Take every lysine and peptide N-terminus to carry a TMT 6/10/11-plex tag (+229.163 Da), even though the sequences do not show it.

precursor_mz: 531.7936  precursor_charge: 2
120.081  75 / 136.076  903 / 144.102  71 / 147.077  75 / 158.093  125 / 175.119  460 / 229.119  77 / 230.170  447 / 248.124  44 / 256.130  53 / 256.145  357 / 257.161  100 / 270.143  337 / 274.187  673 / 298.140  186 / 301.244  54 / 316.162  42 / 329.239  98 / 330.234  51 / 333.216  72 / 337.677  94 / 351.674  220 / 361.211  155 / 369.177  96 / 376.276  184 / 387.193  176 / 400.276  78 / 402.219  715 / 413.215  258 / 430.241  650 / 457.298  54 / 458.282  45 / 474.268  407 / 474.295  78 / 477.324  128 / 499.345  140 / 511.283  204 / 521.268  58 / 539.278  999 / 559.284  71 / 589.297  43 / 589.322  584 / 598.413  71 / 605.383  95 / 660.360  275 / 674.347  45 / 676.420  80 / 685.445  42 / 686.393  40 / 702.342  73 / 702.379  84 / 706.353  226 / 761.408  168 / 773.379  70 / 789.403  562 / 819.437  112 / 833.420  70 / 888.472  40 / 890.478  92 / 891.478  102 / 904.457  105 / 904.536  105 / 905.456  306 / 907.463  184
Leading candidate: MLDAEVR
Posterior probability: 0.99
PTMs: only the fixed ones; Error: -1.5 ppm; Backbone bonds with an ion: 6 of 6; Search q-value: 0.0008; Organism: Drosophila melanogaster; Observed mass: 1061.573 Da; Residues the ladder does not order: none
Annotated peaks:
175.119: y1
274.187: y2
474.268: y4
589.297: y5
702.379: y6
361.211: b1
474.295: b2
589.322: b3
660.360: b4
789.403: b5
888.472: b6
158.093: y1-NH3
257.161: y2-NH3
333.216: a1
761.408: a5
230.170: cleaved tag

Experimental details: Organism: Drosophila melanogaster. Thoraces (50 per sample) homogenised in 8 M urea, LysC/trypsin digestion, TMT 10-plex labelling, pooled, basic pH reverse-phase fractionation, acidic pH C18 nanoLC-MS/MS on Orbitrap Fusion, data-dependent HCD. Sample details: run type: fraction series; strain: w1118; material: thorax (skeletal muscle), male; mixed conditions: age 1 week and 8 weeks; fraction: 13. Enzyme used for proteolysis: trypsin. MS/MS on Orbitrap Fusion, fragmentation by HCD.